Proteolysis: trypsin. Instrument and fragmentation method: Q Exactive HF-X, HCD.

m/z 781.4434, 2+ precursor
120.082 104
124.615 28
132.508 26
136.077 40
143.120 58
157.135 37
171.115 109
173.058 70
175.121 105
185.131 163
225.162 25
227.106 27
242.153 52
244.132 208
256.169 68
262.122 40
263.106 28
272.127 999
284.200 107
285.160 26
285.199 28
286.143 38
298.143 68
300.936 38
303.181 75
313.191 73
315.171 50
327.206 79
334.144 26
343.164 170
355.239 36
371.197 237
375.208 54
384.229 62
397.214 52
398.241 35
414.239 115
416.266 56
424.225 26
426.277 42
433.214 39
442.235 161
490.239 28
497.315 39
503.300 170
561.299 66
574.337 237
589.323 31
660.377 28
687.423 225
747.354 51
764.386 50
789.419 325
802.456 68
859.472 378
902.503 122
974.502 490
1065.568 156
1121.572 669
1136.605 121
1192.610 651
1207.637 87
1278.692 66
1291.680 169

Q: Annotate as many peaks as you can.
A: y(1) +R (175.121) | y(7) (789.419) | y(8) +L (902.503) | y(9) +Y (1065.568) | y(10) +A (1136.605) | y(11) +A (1207.637) | y(12) +A (1278.692) | b(2) +IA (185.131) | b(3) +V (284.200) | b(4) +A (355.239) | b(5) +A (426.277) | b(6) +A (497.315) | b(7) +Y (660.377) | a(2) (157.135) | Y immonium (136.077)

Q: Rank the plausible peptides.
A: IAVAAAYLPLSESTR
Est. probability: 99%
Likely interfering peptide: DGVVAFDGDIASLQR (2+, m/z 781.90): b(2) (173.058) | b(3) (272.127) | y(2) (303.181) | b(4) (371.197) | y(3) (416.266) | b(5) (442.235) | y(4) (503.300) | y(5) (574.337) | y(6) (687.423) | y(7) (802.456) | y(8) (859.472) | y(9) (974.502) | y(10) (1121.572) | y(11) (1192.610) | y(12) (1291.680)